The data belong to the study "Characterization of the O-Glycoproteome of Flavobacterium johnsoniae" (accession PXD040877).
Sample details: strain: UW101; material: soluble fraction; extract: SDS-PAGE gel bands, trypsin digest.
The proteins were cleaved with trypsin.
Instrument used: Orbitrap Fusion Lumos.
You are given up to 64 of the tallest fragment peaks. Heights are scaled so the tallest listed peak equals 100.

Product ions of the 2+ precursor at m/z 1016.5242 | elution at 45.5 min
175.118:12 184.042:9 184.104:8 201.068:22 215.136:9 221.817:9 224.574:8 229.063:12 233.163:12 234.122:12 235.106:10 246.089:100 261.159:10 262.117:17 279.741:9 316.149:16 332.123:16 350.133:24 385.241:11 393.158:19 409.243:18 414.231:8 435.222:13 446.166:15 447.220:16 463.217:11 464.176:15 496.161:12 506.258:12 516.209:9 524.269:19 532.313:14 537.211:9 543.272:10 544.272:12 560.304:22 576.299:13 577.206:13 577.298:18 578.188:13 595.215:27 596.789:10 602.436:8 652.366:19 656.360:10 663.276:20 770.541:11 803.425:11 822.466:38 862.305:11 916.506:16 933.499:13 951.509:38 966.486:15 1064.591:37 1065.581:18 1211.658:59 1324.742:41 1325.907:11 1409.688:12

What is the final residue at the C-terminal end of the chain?
Lysine, K.

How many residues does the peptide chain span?
17 residues long.

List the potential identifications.
MNFSDILFIEGLKDYVK 0.99

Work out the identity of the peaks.
229.063 -> b2-NH3, 233.163 -> int LF-CO, 234.122 -> int NF-CO, 235.106 -> int FS, 246.089 -> b2, 261.159 -> int LF, 262.117 -> int NF, 316.149 -> int SDI, 332.123 -> int FSD-H2O, 350.133 -> int FSD, 393.158 -> b3, 409.243 -> y3, 414.231 -> int GLKD, 447.220 -> int FIEG, 463.217 -> int FSDI, 464.176 -> int NFSD, 506.258 -> y4-H2O, 524.269 -> y4, 577.206 -> b5-H2O, 578.188 -> b5-NH3, 595.215 -> b5, 652.366 -> y5, 822.466 -> y7, 933.499 -> y8-H2O, 951.509 -> y8, 1064.591 -> y9, 1211.658 -> y10, 1324.742 -> y11

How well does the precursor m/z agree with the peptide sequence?
Expected m/z 1016.5266; deviation -2.4 ppm.

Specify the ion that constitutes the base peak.
It is b2 at m/z 246.089: the first 2 residues (MN), charge 1+.

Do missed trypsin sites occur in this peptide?
1; cleavage was missed after K13.

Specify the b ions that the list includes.
b2, b3 and b5.